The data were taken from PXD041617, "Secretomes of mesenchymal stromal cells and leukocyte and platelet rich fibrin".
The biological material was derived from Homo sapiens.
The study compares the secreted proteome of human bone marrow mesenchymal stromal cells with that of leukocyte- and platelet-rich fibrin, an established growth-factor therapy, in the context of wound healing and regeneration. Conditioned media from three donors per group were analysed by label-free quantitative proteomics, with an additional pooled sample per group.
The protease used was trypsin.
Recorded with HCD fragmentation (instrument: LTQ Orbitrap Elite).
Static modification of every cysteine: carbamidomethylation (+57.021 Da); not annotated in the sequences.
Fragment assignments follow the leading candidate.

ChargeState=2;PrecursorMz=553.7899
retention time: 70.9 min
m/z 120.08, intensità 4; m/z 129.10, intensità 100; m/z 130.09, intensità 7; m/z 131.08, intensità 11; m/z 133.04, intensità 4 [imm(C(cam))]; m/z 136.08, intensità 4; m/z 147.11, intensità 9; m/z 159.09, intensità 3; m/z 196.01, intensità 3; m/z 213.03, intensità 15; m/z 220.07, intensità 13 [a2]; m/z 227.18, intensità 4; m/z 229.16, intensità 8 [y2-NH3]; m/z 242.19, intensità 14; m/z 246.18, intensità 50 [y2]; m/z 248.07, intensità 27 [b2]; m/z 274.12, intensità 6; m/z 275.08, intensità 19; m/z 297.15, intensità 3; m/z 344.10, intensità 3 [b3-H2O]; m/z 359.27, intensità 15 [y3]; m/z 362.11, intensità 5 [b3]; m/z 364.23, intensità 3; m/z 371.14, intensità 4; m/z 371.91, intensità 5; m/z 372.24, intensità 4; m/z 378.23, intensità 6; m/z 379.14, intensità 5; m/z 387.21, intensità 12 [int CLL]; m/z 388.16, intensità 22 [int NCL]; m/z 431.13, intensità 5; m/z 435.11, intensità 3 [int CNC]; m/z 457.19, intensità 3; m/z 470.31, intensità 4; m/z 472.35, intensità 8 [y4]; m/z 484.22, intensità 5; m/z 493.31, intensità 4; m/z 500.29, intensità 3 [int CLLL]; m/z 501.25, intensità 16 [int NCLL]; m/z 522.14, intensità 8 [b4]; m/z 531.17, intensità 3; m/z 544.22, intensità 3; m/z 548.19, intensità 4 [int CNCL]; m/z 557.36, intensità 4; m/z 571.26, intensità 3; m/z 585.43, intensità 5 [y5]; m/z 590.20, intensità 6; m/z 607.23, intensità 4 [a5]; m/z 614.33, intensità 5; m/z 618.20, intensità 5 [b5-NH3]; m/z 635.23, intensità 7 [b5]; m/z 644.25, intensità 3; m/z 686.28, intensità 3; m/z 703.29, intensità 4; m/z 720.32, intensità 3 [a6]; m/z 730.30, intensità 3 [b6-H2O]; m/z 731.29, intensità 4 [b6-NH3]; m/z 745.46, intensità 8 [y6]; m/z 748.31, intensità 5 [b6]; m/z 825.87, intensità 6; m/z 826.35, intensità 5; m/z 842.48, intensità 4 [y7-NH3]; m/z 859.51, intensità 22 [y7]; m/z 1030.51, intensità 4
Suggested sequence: SCNCLLLKV (0.99)
Elemental formula: C46H83N13O14S2
Calculated monoisotopic mass: 1105.5624 Da
Intensity explained: 48%
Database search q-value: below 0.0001
Source protein: Alpha-enolase (ENO1, P06733)
Neutral mass: 1105.565 Da
Termini: one end was not made by the enzyme
Residues whose order the peaks leave open: S1-C2, K8-V9